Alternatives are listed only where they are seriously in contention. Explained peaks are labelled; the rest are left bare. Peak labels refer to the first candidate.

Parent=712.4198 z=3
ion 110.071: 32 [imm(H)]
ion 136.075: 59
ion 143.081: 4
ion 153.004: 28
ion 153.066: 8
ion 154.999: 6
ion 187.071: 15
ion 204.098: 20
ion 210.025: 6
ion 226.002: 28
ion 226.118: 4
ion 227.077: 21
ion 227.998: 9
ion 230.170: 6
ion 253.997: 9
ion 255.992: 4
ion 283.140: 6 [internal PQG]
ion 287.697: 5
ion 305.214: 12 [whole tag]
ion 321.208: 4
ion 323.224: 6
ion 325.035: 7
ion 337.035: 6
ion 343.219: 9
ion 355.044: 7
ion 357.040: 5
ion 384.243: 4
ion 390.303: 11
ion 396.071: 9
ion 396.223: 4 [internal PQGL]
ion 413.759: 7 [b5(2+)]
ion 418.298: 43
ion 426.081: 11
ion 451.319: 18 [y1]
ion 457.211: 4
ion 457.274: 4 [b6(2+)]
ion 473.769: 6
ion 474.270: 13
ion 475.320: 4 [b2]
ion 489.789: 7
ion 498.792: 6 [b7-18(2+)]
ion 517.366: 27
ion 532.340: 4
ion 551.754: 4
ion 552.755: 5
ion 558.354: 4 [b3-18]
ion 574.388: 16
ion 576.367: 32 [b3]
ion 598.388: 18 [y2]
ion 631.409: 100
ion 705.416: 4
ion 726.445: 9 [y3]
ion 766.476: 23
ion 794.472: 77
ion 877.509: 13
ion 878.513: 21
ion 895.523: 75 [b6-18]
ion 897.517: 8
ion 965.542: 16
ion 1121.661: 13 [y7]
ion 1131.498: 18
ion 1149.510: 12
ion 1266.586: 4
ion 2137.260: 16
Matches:
  [TMTpro]-VATHLSTPQGLQFK[TMTpro], very strong, 99%
Mods: a TMTpro tag on the N-terminus and a TMTpro tag on K14
Formula: C85[13C]14H161N21[15N]4O26
Theoretical neutral mass: 2134.2396 Da
Share of listed intensity explained: 24%
Cleavages seen: 8 of 13
Protein: Tenascin-R (Tnr, Q05546)
Measured neutral mass: 2134.238 Da
Order not shown by the fragments: V1-A2, H4-L5, P8-L11

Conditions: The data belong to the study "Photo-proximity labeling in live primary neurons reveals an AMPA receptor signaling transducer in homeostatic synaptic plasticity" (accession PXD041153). Organism(s): Rattus norvegicus. Experimental condition: material: primary neurons. Digest: trypsin. Data acquired on Orbitrap Exploris 480. The software merged each recognised isotope cluster into one peak at charge 1.